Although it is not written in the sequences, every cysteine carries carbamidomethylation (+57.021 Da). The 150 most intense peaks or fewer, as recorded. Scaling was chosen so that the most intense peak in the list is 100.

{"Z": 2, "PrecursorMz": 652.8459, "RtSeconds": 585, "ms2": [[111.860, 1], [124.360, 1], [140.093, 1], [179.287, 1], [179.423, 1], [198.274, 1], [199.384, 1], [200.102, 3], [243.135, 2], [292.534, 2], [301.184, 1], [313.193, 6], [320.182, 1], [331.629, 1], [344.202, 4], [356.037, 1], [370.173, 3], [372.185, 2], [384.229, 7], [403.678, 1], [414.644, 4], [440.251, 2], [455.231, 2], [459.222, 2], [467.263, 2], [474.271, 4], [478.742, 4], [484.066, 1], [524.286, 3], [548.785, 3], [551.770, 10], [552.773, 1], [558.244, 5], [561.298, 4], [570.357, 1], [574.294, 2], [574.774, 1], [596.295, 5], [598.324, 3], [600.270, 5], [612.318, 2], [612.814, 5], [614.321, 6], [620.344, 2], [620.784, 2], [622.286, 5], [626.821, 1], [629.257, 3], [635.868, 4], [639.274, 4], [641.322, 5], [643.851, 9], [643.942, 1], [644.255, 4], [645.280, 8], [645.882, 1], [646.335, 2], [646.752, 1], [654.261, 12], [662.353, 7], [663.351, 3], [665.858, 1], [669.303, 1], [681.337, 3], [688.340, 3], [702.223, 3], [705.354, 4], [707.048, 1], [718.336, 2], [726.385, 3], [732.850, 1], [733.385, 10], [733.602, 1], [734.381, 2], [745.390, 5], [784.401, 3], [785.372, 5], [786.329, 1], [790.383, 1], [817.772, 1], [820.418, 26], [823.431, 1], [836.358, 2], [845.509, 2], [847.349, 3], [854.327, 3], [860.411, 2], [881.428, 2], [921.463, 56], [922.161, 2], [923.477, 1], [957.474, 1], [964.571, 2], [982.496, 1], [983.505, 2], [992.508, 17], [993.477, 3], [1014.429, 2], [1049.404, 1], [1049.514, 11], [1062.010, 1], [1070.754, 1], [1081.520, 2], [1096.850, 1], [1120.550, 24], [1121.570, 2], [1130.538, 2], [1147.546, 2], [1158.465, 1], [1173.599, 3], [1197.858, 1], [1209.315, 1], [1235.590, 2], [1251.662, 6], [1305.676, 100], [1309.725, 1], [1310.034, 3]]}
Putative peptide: IAAGATSATSNVGGK
Confidence: 99%
Molecular formula: C53H93N17O21
Error: +3.1 ppm
Intensity explained: 41%
Cleavages seen: 10 of 14
Neutral mass: 1303.677 Da
Marked peaks:
474.271	y5
561.298	y6
662.353	y7
733.385	y8
820.418	y9
921.463	y10
992.508	y11
1049.514	y12
1120.550	y13
596.295	y14^2+
313.193	b4
384.229	b5
551.770	y13-H2O^2+
1173.599	y14-H2O
467.263	b6-H2O
726.385	b9-H2O
643.851	p-H2O^2+
200.102	int. AAG
663.351	y7 iso1

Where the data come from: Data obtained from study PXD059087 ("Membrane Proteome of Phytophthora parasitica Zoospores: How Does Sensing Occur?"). The sample was obtained from Phytophthora nicotianae. Flagella and cell bodies separated, membrane proteins enriched (Mem-PER kit), SDS-PAGE gel bands trypsin-digested, C18 desalted; nanoElute C18 Aurora column, timsTOF Pro, positive DDA-PASEF, PEAKS label-free quantification. Sample details: material: zoospore cell body membrane fraction; time: zoospore stage; medium: V8 liquid medium, then 2% water agar for 7 days, zoospores released in water; extract: membrane-enriched (Mem-PER), SDS-PAGE gel band in-gel tryptic digest. Protein cleavage by trypsin. Data were collected on timsTOF Pro.